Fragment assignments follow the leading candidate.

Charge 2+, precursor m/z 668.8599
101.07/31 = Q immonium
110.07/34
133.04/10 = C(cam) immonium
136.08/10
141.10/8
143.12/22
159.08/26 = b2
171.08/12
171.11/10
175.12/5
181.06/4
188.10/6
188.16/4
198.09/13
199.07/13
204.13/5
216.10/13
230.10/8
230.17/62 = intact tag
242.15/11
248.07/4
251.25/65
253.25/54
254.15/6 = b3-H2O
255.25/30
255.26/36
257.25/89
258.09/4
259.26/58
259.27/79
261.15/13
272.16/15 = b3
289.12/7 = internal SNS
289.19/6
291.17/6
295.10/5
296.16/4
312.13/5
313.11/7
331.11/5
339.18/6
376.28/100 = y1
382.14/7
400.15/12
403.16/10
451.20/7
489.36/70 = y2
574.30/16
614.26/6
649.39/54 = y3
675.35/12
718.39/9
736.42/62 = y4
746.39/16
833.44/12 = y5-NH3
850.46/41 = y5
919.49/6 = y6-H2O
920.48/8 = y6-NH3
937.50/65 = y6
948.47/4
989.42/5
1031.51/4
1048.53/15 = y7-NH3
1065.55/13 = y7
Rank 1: TGIQSNSC[Carbamidomethyl]LK[TMT6plex]
Probability correct: 0.99
Other possibilities: none
Mods: carbamidomethylation on C8 and a TMT 6/10/11-plex tag on K10
Theoretical neutral mass: 1335.7019 Da
Intensity explained: 44%
Cleavages seen: 8 of 9
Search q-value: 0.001
Source protein: VWFA domain-containing protein (MGAL_10B020814, A0A8B6CPW3)
Taxon: Mytilus galloprovincialis
Precursor neutral mass: 1335.705 Da
Residues the ladder does not order: T1-G2

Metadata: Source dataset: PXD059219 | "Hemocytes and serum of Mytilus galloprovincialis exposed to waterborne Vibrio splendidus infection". The sample was taken from Mytilus galloprovincialis. The proteins underwent trypsin digestion. Instrument: LTQ Orbitrap Elite.